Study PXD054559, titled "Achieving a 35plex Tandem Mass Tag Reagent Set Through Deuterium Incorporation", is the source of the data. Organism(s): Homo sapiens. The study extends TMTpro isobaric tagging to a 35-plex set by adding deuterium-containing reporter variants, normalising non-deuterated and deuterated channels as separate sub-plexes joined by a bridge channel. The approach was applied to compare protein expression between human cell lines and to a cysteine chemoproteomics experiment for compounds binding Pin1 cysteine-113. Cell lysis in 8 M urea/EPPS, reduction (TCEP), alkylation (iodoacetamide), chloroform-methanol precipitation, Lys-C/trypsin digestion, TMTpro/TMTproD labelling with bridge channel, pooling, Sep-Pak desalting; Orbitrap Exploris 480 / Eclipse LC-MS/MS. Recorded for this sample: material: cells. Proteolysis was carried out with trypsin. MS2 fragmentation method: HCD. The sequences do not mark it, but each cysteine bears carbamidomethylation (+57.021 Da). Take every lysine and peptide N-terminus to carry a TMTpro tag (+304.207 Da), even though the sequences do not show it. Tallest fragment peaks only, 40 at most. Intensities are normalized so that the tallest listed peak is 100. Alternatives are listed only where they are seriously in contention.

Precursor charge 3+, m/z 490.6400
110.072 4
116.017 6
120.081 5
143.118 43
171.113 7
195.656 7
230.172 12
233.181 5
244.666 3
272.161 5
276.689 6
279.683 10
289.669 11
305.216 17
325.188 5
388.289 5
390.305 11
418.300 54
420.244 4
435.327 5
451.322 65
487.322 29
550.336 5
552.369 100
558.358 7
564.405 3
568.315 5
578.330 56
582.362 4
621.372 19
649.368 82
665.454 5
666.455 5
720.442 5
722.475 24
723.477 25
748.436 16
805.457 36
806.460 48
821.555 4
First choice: ICAVGITK
Confidence in the match: 99%
Modifications: only the fixed ones; Chemical formula: C53[13C]14H118N12[15N]4O17S; Theoretical neutral mass: 1468.8933 Da; Mass error: +3.3 ppm; Share of listed intensity explained: 72%; Backbone bonds with an ion: 7 of 7; Precursor neutral mass: 1468.898 Da; Order not shown by the fragments: none
Matched peaks: 552.369 -> y2, 649.368 -> b3, 451.322 -> y1, 578.330 -> b2, 418.300 -> b1, 143.118 -> AV-CO internal, 805.457 -> b5, 722.475 -> y4, 621.372 -> a3, 305.216 -> whole tag, 748.436 -> b4, 390.305 -> a1, 171.113 -> AV internal, 276.689 -> y2 2+, 272.161 -> GIT internal, 550.336 -> a2, 720.442 -> a4, 665.454 -> y3